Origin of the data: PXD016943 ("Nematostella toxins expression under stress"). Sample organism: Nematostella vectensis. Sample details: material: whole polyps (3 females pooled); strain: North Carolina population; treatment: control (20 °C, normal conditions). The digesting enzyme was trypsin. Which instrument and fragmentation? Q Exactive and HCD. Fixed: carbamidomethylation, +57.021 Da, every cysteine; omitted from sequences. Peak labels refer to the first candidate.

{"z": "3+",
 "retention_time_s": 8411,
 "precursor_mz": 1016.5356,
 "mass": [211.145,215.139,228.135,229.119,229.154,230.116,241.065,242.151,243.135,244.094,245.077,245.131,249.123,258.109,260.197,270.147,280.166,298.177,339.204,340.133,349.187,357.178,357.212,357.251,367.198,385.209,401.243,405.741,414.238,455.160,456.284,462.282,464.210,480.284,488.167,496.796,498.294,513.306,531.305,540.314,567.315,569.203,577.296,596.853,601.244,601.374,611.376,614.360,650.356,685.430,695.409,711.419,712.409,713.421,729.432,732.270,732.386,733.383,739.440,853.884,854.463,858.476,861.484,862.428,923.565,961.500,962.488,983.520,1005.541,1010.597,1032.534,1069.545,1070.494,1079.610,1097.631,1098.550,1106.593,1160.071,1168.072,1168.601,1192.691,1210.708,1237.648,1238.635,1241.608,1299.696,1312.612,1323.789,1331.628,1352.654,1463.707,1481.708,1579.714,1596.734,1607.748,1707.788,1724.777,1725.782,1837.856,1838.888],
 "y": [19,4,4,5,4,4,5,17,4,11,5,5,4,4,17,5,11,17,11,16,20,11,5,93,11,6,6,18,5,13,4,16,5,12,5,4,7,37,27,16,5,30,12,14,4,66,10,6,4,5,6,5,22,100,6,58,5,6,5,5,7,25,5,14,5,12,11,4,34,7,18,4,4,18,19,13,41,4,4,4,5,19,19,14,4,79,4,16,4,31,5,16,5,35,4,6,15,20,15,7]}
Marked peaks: y2 +LK (260.197), y3 +P (357.251), y5 +PF (601.374), y6 +Q (729.432), y7 +E (858.476), y8 +F (1005.541), y9 +T (1106.593), y10 +M (1237.648), y11 +D (1352.654), y12 +E (1481.708), y13 +D (1596.734), y14 +Q (1724.777), y15 +L (1837.856), y20(2+) (1168.072), b6 (614.360), b7 +V (713.421), b7(2+) (357.212), b8(2+) +P (405.741), b9 +L (923.565), b9(2+) (462.282), b10 +S (1010.597), b11 +S (1097.631), b12 +I (1210.708), b13 +L (1323.789), b21(2+) (1160.071), y6-NH3 (712.409), y12-H2O (1463.707), y13-NH3 (1579.714), y14-NH3 (1707.788), y14-H2O(2+) (853.884), b7-H2O (695.409), b10-H2O(2+) (496.796), b11-H2O (1079.610), b11-H2O(2+) (540.314), b12-H2O (1192.691), b12-H2O(2+) (596.853), b18-H2O(2+) (962.488), a7 (685.430), int. PL (211.145), int. LD (229.119), int. EQ-CO (230.116), int. LQ (242.151), int. QD (244.094), int. DE (245.077), int. PF (245.131), int. TF (249.123), int. EQ (258.109), int. PLS-H2O (280.166), int. PLS (298.177), int. LQD (357.178), int. PLSS (385.209), int. LSSI (401.243), int. GKLD (414.238), int. KLDV (456.284), int. QDED (488.167), int. PLSSI (498.294), int. PLSSIL (611.376), y14+i (1725.782)
Candidates, best first:
  SIGKLDVPLSSILQDEDMTFEQPFPLK | very high, 99%
Monoisotopic mass: 3046.5573 Da
Precursor mass error: +9.1 ppm
Bonds covered: 19 of 26
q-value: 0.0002
Protein match: Uncharacterized protein (NEMVEDRAFT_v1g247335, A7STM9)
Species: Nematostella vectensis
Residues the ladder does not order: S1-D6, P23-F24, L26-K27